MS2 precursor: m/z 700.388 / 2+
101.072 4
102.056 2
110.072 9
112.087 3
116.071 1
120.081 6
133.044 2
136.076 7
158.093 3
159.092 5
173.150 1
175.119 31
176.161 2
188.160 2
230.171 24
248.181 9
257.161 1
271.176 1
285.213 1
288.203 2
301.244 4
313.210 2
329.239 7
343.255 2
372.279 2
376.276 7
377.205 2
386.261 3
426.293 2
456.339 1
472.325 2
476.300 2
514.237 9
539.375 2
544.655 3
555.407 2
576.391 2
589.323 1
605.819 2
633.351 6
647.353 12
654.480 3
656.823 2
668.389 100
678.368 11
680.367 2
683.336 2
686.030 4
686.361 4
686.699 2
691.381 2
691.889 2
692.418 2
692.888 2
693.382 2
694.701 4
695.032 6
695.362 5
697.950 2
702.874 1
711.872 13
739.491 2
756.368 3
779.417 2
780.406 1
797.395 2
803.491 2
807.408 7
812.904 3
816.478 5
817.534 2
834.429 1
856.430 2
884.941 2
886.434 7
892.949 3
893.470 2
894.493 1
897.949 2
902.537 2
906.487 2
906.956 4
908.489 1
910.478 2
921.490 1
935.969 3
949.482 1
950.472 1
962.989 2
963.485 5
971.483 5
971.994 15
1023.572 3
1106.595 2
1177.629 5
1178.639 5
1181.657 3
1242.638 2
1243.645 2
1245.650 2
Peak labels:
* 112.087 = imm. R-NH3
* 133.044 = imm. C(cam)
* 136.076 = imm. Y
* 158.093 = y1-NH3
* 175.119 = y1
* 230.171 = intact tag
* 257.161 = y2-NH3
* 377.205 = b1
* 426.293 = b2-CH4SO
* 539.375 = b3-CH4SO
* 668.389 = parent-CH4SO++
* 691.381 = parent-H2O++
* 691.889 = parent-H2O++ isotope
* 739.491 = b5-CH4SO
* 797.395 = y6
* 803.491 = b5
* 893.470 = y7-NH3
* 910.478 = y7
* 1023.572 = y8
Candidate: [TMT6plex]-M[Oxidation]LITVYC[Carbamidomethyl]VR
Confidence: tentative
Lower-ranked matches: [TMT6plex]-M[Oxidation]LLTVYC[Carbamidomethyl]VR (tentative)
I/L variants: identical fragment masses.
Observed mass: 1398.761 Da

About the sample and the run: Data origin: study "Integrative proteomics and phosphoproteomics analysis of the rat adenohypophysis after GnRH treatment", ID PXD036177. Source organism: Rattus norvegicus. Sample details: material: adenohypophysis; multiplexed conditions: negative control and GnRH (gonadorelin) treated. Enzymatic digestion was performed using trypsin. The instrument in this experiment was Q Exactive HF; ions were fragmented by HCD.